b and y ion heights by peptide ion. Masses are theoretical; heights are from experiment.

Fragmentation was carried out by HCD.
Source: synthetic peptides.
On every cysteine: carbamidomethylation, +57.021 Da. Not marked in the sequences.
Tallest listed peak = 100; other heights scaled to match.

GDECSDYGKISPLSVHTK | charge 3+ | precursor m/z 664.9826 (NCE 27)
147.1128   9.9 y1
173.0557   32.6 b2
248.1605   8.1 y2
302.0983   17.8 b3
385.2194   12.6 y3
391.2320   50.4 y7^2
434.7480   26.4 y8^2
462.1289   9.0 b4
484.2878   5.4 y4
491.2900   1.8 y9^2
506.6875   2.7 b9^2
549.1609   3.8 b5
555.3375   4.0 y10^2
563.2295   2.3 b10^2
571.3198   30.9 y5
583.8482   18.8 y11^2
606.7455   13.6 b11^2
655.2719   3.8 b12^2
664.1879   6.0 b6
684.4039   15.1 y6
722.8934   23.9 y13^2
766.4094   73.7 y14^2
781.4567   100.0 y7
827.2512   8.8 b7
846.4247   70.3 y15^2
868.4887   42.4 y8
873.3936   2.3 b16^2
884.2727   4.0 b8
910.9460   30.1 y16^2
923.9174   2.4 b17^2
981.5728   13.9 y9
1012.3677   10.5 b9
1125.4517   10.8 b10
1166.6892   2.0 y11
1212.4838   11.5 b11

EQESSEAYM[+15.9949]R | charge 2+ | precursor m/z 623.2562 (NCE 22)
175.1190   23.9 y1
258.1085   29.0 b2
322.1544   24.4 y2
387.1510   11.7 b3
474.1831   4.3 b4
485.2177   43.8 y3
494.7057   19.6 y8^2
556.2548   100.0 y4
561.2151   4.8 b5
685.2974   40.3 y5
772.3294   62.1 y6
859.3615   54.6 y7
988.4041   42.6 y8

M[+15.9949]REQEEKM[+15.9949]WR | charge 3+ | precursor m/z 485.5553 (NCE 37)
175.1190   67.0 y1
318.6679   22.2 y4^2
361.1983   100.0 y2
433.1864   23.4 b3
508.2337   48.1 y3
561.2449   54.9 b4
636.3286   22.2 y4
690.2875   42.7 b5
765.3712   13.5 y5
819.3301   34.4 b6

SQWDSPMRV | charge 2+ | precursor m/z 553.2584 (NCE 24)
118.0863   0.9 y1
216.0979   64.6 b2
274.1874   1.7 y2
402.1772   7.5 b3
405.2278   1.2 y3
445.7131   5.9 y7^2
494.7189   4.6 b8^2
502.2806   14.3 y4
509.7424   2.4 y8^2
517.2042   3.3 b4
589.3126   22.2 y5
604.2361   3.1 b5
704.3396   33.5 y6
890.4189   100.0 y7

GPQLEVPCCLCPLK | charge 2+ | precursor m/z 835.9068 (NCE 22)
147.1128   1.9 y1
155.0815   1.3 b2
283.1401   10.1 b3
357.2496   8.0 y3
396.2242   10.1 b4
517.2803   4.2 y4
524.2429   1.4 y8^2
525.2667   20.0 b5
624.3351   53.1 b6
630.3643   0.6 y5
721.3879   1.0 b7
758.8697   2.1 y12^2
790.3950   1.1 y6
807.3961   1.4 y13^2
950.4257   1.9 y7
1047.4784   100.0 y8
1146.5469   24.8 y9
1154.5333   2.0 b10
1275.5894   16.7 y10
1314.5640   4.2 b11
1388.6735   6.9 y11
1516.7321   1.2 y12
1524.7008   0.6 b13

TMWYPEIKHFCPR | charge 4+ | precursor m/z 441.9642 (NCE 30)
175.1190   6.0 y1
233.0954   6.7 b2
272.1717   6.6 y2
319.8411   2.5 y7^3
358.6685   14.2 y5^2
395.2062   19.0 y9^3
419.1747   2.6 b3
422.7160   5.3 y6^2
432.2024   7.3 y3
449.5606   2.7 y10^3
479.2580   15.6 y7^2
543.7793   10.3 y8^2
579.2708   22.0 y4
592.3057   100.0 y9^2
673.8373   17.7 y10^2
716.3297   37.7 y5
844.4247   14.4 y6
957.5087   6.9 y7
1086.5513   2.2 y8
1183.6041   0.9 y9

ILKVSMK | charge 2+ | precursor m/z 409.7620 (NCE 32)
147.1128   95.6 y1
227.1754   17.0 b2
278.1533   13.6 y2
353.2200   17.2 y6^2
365.1853   54.7 y3
454.3388   5.6 b4
464.2537   53.3 y4
592.3487   100.0 y5
705.4327   77.1 y6

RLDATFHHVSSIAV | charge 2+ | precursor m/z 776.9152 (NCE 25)
385.2194   5.3 b3
489.7488   25.4 b8^2
539.2831   45.5 b9^2
575.3399   5.7 y6
582.7991   24.4 b10^2
626.3151   24.1 b11^2
682.8571   37.6 b12^2
704.3726   10.6 b6
712.3988   14.9 y7
718.3757   100.0 b13^2
841.4315   16.6 b7
978.4904   13.6 b8
1077.5588   7.7 b9
1168.6110   8.3 y11

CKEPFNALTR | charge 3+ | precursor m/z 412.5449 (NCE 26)
175.1190   15.5 y1
195.1290   2.5 y3^2
209.5914   0.7 b3^2
230.6475   1.4 y4^2
258.1178   15.3 b4^2
276.1666   71.1 y2
287.6690   2.4 y5^2
289.1329   13.8 b2
331.6520   3.7 b5^2
388.6734   12.7 b6^2
389.2507   87.0 y3
418.1755   36.3 b3
424.1920   6.8 b7^2
460.2878   100.0 y4
515.2283   34.1 b4
531.2579   0.8 b9^2
538.2984   1.2 y9^2
574.3307   98.9 y5
662.2966   21.3 b5
721.3992   4.7 y6
776.3396   5.9 b6
818.4519   1.2 y7
847.3767   5.2 b7

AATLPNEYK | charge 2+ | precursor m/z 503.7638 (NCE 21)
143.0815   16.7 b2
147.1128   1.5 y1
244.1292   20.7 b3
310.1761   3.7 y2
325.6609   6.3 y5^2
357.2133   8.0 b4
382.2029   2.0 y6^2
432.7267   13.1 y7^2
439.2187   0.4 y3
454.2660   0.5 b5
468.2453   3.0 y8^2
553.2617   1.2 y4
650.3144   100.0 y5
697.3515   0.5 b7
763.3985   15.6 y6
860.4149   0.4 b8
864.4462   30.7 y7
935.4833   1.6 y8